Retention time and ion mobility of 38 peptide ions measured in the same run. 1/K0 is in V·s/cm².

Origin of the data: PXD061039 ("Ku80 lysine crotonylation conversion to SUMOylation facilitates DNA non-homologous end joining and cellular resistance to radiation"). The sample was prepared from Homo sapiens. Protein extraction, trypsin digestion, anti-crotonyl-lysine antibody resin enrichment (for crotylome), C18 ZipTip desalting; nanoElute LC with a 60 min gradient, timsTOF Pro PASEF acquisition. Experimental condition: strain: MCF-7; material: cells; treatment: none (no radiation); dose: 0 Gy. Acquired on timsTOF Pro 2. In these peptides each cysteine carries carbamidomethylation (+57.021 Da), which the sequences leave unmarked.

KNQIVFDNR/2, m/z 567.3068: 7.6 min, 1/K0 0.897
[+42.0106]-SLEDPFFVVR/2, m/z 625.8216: 80.6 min, 1/K0 0.968
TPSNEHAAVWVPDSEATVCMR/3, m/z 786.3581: 38.0 min, 1/K0 0.941
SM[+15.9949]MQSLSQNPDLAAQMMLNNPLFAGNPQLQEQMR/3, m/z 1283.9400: 82.0 min, 1/K0 1.183
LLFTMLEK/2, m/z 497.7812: 53.5 min, 1/K0 0.847
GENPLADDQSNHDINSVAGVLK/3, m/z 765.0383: 43.5 min, 1/K0 0.921
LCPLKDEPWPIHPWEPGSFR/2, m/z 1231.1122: 61.5 min, 1/K0 1.302
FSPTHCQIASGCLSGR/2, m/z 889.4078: 17.4 min, 1/K0 1.106
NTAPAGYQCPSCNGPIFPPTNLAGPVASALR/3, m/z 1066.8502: 73.6 min, 1/K0 1.076
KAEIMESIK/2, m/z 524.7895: 9.4 min, 1/K0 0.852
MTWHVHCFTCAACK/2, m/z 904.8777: 20.1 min, 1/K0 1.147
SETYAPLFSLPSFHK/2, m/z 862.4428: 61.8 min, 1/K0 1.104
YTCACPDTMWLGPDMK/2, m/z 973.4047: 51.6 min, 1/K0 1.154
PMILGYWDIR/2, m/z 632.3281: 67.9 min, 1/K0 0.957
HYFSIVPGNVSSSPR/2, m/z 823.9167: 31.3 min, 1/K0 1.105
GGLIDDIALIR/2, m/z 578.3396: 66.1 min, 1/K0 0.916
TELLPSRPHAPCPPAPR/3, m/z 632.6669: 20.9 min, 1/K0 0.949
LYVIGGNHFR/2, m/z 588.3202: 22.1 min, 1/K0 0.941
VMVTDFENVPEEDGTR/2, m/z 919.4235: 41.5 min, 1/K0 1.117
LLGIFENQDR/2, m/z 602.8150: 43.7 min, 1/K0 0.939
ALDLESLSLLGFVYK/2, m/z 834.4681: 85.6 min, 1/K0 1.101
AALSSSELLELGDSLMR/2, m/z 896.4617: 78.4 min, 1/K0 1.133
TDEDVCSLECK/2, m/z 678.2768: 13.3 min, 1/K0 0.974
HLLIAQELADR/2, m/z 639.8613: 30.5 min, 1/K0 0.975
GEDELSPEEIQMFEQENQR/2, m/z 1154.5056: 53.0 min, 1/K0 1.226
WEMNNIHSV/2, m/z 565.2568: 29.7 min, 1/K0 0.890
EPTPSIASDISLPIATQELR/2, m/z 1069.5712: 71.4 min, 1/K0 1.253
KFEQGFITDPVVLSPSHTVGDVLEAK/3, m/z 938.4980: 63.1 min, 1/K0 1.125
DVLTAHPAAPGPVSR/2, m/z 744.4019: 20.3 min, 1/K0 1.034
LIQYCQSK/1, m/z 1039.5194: 7.8 min, 1/K0 1.093
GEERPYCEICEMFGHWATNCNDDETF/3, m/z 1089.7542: 74.7 min, 1/K0 1.050
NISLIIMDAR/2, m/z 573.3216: 52.9 min, 1/K0 0.917
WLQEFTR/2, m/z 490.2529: 30.8 min, 1/K0 0.832
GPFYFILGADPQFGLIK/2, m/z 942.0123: 84.7 min, 1/K0 1.157
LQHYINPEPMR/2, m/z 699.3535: 15.5 min, 1/K0 1.012
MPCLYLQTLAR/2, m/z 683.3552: 52.9 min, 1/K0 0.990
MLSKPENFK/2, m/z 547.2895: 8.0 min, 1/K0 0.912
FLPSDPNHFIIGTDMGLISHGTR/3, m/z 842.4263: 62.5 min, 1/K0 1.112